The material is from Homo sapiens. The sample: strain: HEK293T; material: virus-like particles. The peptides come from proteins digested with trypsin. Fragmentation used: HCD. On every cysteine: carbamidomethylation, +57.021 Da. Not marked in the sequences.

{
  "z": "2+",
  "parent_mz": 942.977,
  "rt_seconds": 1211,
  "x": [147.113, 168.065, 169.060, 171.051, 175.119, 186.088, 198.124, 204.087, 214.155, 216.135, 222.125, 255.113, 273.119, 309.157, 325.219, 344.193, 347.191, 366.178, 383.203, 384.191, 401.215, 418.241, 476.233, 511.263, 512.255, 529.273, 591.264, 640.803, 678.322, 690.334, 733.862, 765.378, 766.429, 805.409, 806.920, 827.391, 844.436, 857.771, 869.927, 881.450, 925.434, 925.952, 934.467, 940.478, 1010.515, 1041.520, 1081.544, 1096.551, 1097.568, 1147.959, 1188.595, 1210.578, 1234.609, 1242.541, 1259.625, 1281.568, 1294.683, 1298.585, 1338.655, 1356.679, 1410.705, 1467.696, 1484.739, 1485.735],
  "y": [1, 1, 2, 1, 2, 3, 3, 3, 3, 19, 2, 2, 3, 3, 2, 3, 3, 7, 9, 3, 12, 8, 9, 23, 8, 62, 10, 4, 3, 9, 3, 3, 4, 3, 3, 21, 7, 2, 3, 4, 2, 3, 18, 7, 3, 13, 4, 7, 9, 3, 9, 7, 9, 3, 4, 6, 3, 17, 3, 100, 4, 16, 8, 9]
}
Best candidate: ANSKQPAFTIHVDEAEK (99%)
PTMs: none | Elemental formula: C82H129N23O28 | Intensity explained: 76% | Cleavages seen: 15 of 16 | Organism: Homo sapiens | Precursor neutral mass: 1883.939 Da
Fragment assignments: y1 147.11; y3 347.19; y4 476.23; y5 591.26; y6 690.33; y7 827.39; y8 940.48; y9 1041.52; y10 1188.60; y11 1259.63; y12 1356.68; y13 1484.74; y14^2+ 806.92; b2 186.09; b3 273.12; b4 401.22; b5 529.27; b8 844.44; b12 1294.68; b15^2+ 805.41; b16^2+ 869.93; y12-H2O 1338.66; y13-NH3 1467.70; y13-H2O^2+ 733.86; b2-NH3 169.06; b3-H2O 255.11; b4-H2O 383.20; b4-NH3 384.19; b5-H2O 511.26; b5-NH3 512.26; prec-NH3^2+ 934.47; SK-H2O internal 198.12; SK internal 216.14; SKQ internal 344.19; y13 isotope 1485.74